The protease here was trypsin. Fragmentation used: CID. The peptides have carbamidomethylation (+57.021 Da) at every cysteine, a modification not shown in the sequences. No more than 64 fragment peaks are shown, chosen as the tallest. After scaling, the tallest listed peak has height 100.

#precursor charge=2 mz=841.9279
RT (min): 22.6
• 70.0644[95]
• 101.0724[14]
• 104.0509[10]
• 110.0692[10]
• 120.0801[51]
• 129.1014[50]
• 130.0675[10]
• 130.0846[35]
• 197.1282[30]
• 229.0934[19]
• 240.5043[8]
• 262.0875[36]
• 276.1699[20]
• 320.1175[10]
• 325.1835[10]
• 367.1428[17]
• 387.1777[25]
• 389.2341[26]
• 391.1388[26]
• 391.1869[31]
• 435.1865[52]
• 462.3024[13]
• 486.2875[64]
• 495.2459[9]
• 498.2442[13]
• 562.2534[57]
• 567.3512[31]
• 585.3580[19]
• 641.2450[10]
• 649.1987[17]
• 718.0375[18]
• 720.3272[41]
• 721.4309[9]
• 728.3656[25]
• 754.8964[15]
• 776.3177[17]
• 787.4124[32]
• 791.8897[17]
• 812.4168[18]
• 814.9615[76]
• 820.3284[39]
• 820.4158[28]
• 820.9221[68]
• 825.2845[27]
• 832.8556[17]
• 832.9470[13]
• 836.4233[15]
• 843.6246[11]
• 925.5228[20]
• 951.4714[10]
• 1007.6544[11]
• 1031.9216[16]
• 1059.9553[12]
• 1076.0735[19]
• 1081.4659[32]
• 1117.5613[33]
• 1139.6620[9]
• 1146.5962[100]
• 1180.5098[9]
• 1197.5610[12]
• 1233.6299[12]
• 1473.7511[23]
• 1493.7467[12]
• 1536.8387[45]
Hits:
#1 (carb)-MSFKPVYSDVPIEK (favoured)
Interpreted peaks:
- imm P, 70.0644
- imm M, 104.0509
- imm F, 120.0801
- y1-H2O, 129.1014
- y1-NH3, 130.0846
- b2, 262.0875
- y3, 389.2341
- b3-H2O, 391.1388
- y4, 486.2875
- y5-H2O, 567.3512
- y5, 585.3580
- y13++, 754.8964
- y7, 787.4124
- b9-NH3, 1081.4659
- y10, 1146.5962
- b10-NH3, 1180.5098
- b10, 1197.5610